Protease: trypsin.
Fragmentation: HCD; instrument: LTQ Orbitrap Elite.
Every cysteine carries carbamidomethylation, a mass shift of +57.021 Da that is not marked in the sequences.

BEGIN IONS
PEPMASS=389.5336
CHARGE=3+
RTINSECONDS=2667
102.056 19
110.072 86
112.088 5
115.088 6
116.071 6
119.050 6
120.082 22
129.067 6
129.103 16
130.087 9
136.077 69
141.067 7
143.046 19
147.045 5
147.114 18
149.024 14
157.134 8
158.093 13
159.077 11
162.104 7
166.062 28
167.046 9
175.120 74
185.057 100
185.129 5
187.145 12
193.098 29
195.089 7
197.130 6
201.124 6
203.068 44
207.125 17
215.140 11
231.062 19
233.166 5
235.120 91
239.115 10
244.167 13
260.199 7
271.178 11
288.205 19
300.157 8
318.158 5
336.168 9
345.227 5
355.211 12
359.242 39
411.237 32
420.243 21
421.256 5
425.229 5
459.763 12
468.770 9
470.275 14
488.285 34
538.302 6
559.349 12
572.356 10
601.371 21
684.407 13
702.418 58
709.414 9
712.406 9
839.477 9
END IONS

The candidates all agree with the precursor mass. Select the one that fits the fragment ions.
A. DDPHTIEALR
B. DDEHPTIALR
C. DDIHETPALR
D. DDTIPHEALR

A
Count of matched b and y ions: 10 for A, 5 for B, 5 for C and 6 for D.

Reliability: firm
Peaks accounted for: 102.06 Imm-E | 110.07 Imm-H | 112.09 Imm-R-17 | 157.13 internal AL-28 | 158.09 y1-17 | 175.12 y1 | 185.13 internal AL | 187.15 internal TI-28 | 197.13 internal TI-18 | 203.07 a2 | 207.13 internal PH-28 | 215.14 internal TI | 231.06 b2 | 235.12 internal PH | 239.12 internal HT | 271.18 y2-17 | 288.21 y2 | 318.16 internal PHT-18 | 336.17 internal PHT | 359.24 y3 | 411.24 y7-18^2+ | 420.24 y7^2+ | 459.76 y8-18^2+ | 468.77 y8^2+ | 470.28 y4-18 | 488.29 y4 | 601.37 y5 | 684.41 y6-18 | 702.42 y6 | 839.48 y7